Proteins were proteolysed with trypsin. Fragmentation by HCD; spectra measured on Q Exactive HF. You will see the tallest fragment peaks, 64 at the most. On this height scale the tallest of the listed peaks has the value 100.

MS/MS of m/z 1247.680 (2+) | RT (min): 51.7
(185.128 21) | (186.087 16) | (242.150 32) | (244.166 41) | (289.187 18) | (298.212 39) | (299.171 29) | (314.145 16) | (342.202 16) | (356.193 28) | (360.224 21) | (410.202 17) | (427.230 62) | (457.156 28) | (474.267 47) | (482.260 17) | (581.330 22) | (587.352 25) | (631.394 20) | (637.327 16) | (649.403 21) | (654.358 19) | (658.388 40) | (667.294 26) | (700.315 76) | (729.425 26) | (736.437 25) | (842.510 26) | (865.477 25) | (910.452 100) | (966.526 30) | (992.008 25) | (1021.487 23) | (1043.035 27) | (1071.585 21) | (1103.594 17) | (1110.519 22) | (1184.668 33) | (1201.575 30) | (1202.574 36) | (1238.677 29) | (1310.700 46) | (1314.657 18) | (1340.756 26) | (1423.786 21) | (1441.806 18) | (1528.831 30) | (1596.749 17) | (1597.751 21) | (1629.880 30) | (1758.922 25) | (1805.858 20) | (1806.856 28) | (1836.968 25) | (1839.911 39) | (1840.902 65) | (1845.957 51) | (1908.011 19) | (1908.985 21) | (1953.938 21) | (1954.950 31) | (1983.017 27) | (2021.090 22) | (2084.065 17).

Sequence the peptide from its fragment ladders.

In neutral form, the 2+ precursor at m/z 1247.680 has a mass of 2493.345 Da.

y fragments, read from the C-terminus, starting with one water and one proton (19.018):
y ion 289.187: +270.169 = residues not identified by this step
y ion 360.224: +71.037 = A
y ion 474.267: +114.043 = N
y ion 587.352: +113.085 = L/I
y ion 658.388: +71.036 = A
y ion 729.425: +71.037 = A
y ion 842.510: +113.085 = L/I
y ion 1071.585: +229.075 = possibly D + N (order not shown)
y ion 1184.668: +113.083 = L/I
y ion 1340.756: +156.088 = possibly R, or G + V (order not shown)
y ion 1441.806: +101.050 = T
y ion 1528.831: +87.025 = S
y ion 1629.880: +101.049 = T
y ion 1758.922: +129.042 = E
y ion 1845.957: +87.035 = S
y ion 1983.017: +137.060 = H
y ion 2084.065: +101.048 = T
Beyond the last y ion, up to the whole peptide (MH+): 410.29 = residues not identified by this step

The b series goes from the N-terminus, and its starting value is a proton (1.007):
b2 185.128: +184.121 = possibly A + L/I (order not shown)
b3 298.212: +113.084 = L/I
b ion 649.403: +351.191 = residues not identified by this step
b ion 736.437: +87.034 = S
b ion 865.477: +129.040 = E
b ion 966.526: +101.049 = T
b ion 1310.700: +344.174 = residues not identified by this step
b ion 1423.786: +113.086 = L/I
b ion 1836.968: +413.182 = residues not identified by this step
b ion 1908.011: +71.043 = A
b ion 2021.090: +113.079 = L/I

Joining the ladders at b 298.212 and y 2084.065: 113.08 = L/I

Together the steps give <gap 184.121>LLTHSETST<gap 156.088>L<gap 229.075>LAALNA<gap 270.169>, with each open stretch written as its mass. Read L as L or I.

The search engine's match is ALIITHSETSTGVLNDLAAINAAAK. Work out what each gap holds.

184.121 = AL (calculated 184.121)
156.088 = GV (calculated 156.090)
229.075 = ND (calculated 229.070)
270.169 = AAK (calculated 270.169)
The peptide's calculated mass is 2493.344 Da.

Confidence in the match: confident
Fragment matches:
- 185.128: b2
- 186.087: NA internal
- 289.187: y3
- 298.212: b3
- 299.171: AIN internal
- 360.224: y4
- 474.267: y5
- 587.352: y6
- 631.394: b6-H2O
- 649.403: b6
- 658.388: y7
- 729.425: y8
- 736.437: b7
- 842.510: y9
- 865.477: b8
- 966.526: b9
- 992.008: y20 2+
- 1071.585: y11
- 1103.594: b22 2+
- 1184.668: y12
- 1238.677: parent-H2O 2+
- 1310.700: b13
- 1340.756: y14
- 1423.786: b14
- 1441.806: y15
- 1528.831: y16
- 1629.880: y17
- 1758.922: y18
- 1836.968: b18
- 1845.957: y19
- 1908.011: b19
- 1983.017: y20
- 2021.090: b20
- 2084.065: y21